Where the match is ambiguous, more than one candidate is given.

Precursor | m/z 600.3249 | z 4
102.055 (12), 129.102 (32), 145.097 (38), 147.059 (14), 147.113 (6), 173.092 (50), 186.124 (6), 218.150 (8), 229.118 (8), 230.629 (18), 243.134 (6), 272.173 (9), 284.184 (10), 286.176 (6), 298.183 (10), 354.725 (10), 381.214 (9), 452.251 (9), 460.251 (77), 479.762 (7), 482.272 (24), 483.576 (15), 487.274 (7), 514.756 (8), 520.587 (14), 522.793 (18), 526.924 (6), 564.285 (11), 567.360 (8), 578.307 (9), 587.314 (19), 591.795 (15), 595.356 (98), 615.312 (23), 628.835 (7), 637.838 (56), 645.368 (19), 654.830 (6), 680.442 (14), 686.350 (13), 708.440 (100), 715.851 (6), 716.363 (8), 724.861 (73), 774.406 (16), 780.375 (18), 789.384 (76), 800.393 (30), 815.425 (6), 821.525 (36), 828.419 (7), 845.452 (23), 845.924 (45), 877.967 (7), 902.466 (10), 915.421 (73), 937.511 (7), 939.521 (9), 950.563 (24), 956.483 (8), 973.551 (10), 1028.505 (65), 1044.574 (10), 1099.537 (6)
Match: PRDIIILEC[+71.0371]TEAKAEGKPTSR
ID confidence: very likely
Elemental formula: C102H176N30O34S
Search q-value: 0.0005
Protein match: Large ribosomal subunit protein bL33 (rpmG, B2ULP6)
Protein positions: 2-22
Taxon: Akkermansia muciniphila
Precursor neutral mass: 2397.270 Da
Explained peaks:
- b6+, 708.440
- b5+, 595.356
- y4+, 460.251
- y14++, 789.384
- y13++, 724.861
- y12++, 637.838
- y15++, 845.924
- b7+, 821.525
- b8+, 950.563
- b4+, 482.272
- y8+, 845.452
- y6+, 645.368
- y11++, 587.314
- y14-H2O++, 780.375
- y10++, 522.793
- y4++, 230.629
- y7+, 774.406
- y13+++, 483.576
- a6+, 680.442
- immonium E, 102.055
- y15+++, 564.285
- y9+, 973.551
- b5++, 298.183
- b6++, 354.725
- y10+, 1044.574
- y16++, 902.466
- y11-H2O++, 578.307
- int DI, 229.118
- a5+, 567.360
- y9++, 487.274
- y8-NH3+, 828.419
- y12-H2O++, 628.835
- int LE, 243.134
- int GK, 186.124
- y13-H2O++, 715.851

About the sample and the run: Sample origin: Akkermansia muciniphila ATCC BAA-835. The sample: strain: MucT (ATCC BAA-835); material: cells; medium: basal medium; treatment: vehicle control; time: 21 h. The proteins underwent trypsin digestion. Tandem mass spectra were obtained on Orbitrap Exploris 480 by means of HCD fragmentation.